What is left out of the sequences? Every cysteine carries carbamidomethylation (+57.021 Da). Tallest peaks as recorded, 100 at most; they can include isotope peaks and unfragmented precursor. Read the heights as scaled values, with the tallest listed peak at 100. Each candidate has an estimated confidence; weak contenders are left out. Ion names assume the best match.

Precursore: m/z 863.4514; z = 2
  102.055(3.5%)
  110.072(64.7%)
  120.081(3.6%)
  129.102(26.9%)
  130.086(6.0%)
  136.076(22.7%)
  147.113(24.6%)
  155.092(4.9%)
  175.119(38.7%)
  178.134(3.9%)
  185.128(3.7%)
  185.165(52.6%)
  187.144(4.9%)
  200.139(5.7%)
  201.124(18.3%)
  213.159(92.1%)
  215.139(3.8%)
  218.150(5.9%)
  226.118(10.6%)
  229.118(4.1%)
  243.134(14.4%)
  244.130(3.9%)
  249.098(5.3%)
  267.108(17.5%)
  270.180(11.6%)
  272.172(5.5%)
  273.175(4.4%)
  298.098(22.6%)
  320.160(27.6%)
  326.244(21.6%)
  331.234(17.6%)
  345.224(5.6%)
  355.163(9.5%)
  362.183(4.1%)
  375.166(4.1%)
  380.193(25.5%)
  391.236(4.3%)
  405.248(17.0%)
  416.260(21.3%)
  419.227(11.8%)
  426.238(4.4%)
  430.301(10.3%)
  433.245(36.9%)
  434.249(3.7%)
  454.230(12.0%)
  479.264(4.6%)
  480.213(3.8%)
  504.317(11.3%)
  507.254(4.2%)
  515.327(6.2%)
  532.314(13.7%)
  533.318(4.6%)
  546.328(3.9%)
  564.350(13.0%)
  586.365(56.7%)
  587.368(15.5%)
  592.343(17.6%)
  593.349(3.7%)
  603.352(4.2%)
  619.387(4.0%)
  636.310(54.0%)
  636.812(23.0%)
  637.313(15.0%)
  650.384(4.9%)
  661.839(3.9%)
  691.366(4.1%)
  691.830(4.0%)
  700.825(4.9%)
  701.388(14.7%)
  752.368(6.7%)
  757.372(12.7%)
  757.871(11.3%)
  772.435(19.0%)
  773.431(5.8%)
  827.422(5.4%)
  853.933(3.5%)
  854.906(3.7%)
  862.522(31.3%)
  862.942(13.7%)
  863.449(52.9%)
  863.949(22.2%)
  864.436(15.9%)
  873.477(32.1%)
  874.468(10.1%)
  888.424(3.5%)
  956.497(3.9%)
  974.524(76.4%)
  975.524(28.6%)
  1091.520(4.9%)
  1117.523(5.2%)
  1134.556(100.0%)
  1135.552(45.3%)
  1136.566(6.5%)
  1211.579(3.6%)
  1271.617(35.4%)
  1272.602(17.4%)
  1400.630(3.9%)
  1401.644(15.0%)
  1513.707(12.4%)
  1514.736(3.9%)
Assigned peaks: {"175.119": "y1+", "345.224": "y3+", "416.260": "y4+", "515.327": "y5+", "586.365": "y6+", "701.388": "y7+", "772.435": "y8+", "873.477": "y9+", "974.524": "y10+", "1134.556": "y11+", "1271.617": "y12+", "636.310": "y12++", "700.825": "y13++", "757.372": "y14++", "213.159": "b2+", "326.244": "b3+", "592.343": "b5+", "752.368": "b6+", "1211.579": "b11+", "1117.523": "y11-NH3+", "691.830": "y13-H2O++", "185.165": "a2+", "564.350": "a5+", "863.449": "precursor++", "215.139": "int. LE-CO", "243.134": "int. LE", "249.098": "int. EH-H2O", "267.108": "int. EH", "298.098": "int. HC", "362.183": "int. LEH-H2O", "380.193": "int. LEH", "102.055": "immonium E", "110.072": "immonium H", "587.368": "y6+ M+1", "593.349": "b5+ M+1", "636.812": "y12++ M+1", "637.313": "y12++ M+2", "757.871": "y14++ M+1", "863.949": "precursor++ M+1", "975.524": "y10+ M+1", "1135.552": "y11+ M+1"}
ID: IVLEHCTTADAVAAVR (99%)
Theoretical neutral mass: 1724.8880 Da
Explained intensity: 66%
Bonds covered: 13 of 15
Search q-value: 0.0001
Source protein: dihydroorotase (NCU04323, V5IMU0)
Position in protein: 221-236
Measured neutral mass: 1724.888 Da

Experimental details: The biological source of the sample is Neurospora crassa. The sample: strain: FGSC 2489; genotype: wild type; medium: Vogel's salts, pre-grown on 2% sucrose; treatment: glucomannodextrins; dose: 2 mM; time: 2 minute. The peptides result from digestion with trypsin. These spectra were measured on Q Exactive.